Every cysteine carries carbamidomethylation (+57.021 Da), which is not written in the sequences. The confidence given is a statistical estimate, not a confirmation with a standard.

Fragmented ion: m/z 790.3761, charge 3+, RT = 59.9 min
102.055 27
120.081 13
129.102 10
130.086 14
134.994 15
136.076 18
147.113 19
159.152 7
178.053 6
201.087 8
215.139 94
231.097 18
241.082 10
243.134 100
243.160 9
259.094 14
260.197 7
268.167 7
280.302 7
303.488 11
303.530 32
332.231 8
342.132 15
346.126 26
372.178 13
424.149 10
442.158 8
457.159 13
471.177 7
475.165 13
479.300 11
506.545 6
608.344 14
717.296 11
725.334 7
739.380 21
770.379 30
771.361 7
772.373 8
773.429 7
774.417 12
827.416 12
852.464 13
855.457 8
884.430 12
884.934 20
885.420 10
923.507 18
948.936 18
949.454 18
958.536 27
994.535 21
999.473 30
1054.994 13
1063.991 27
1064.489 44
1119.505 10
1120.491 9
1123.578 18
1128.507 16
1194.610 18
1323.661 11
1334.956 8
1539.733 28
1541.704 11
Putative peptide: IEETEDISEEAEAALMEFGKK, 99%
Modifications: none
Molecular formula: C101H161N23O40S
Explained intensity: 71%
Bonds covered: 18 of 20
Order not shown by the fragments: S8-E9, G19-K20
Assignments:
| m/z | ion |
|---|---|
| 102.055 | imm E |
| 120.081 | imm F |
| 129.102 | y1-H2O |
| 130.086 | y1-NH3 |
| 147.113 | y1 |
| 201.087 | int. EA |
| 215.139 | a2 |
| 231.097 | int. ET |
| 241.082 | int. EE-H2O |
| 243.134 | b2 |
| 259.094 | int. EE |
| 332.231 | y3 |
| 346.126 | int. TED |
| 372.178 | b3 |
| 475.165 | int. ETED |
| 479.300 | y4 |
| 608.344 | y5 |
| 717.296 | b6 |
| 739.380 | y6 |
| 770.379 | y14^2 |
| 852.464 | y7 |
| 884.430 | y16^2 |
| 884.934 | y16^2+i |
| 923.507 | y8 |
| 948.936 | y17^2 |
| 994.535 | y9 |
| 999.473 | y18^2 |
| 1054.994 | y19-H2O^2 |
| 1063.991 | y19^2 |
| 1064.489 | y19^2+i |
| 1119.505 | y20-H2O^2 |
| 1123.578 | y10 |
| 1128.507 | y20^2 |
| 1194.610 | y11 |
| 1323.661 | y12 |
| 1539.733 | y14 |

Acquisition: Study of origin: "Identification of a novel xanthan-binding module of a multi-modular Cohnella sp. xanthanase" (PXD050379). Origin (species): Cohnella sp. Culture supernatants in LDS buffer, short NuPAGE run, in-gel trypsin digestion; nanoLC C18 110 min gradient on Q Exactive HF-X, positive DDA HCD; MaxQuant LFQ. Experimental condition: strain: 56 VKM B-36720; genome: JAZDQE000000000; material: culture supernatant (secretome); extract: in-gel tryptic digest. Peptides were produced with trypsin as the protease. Acquired with HCD fragmentation.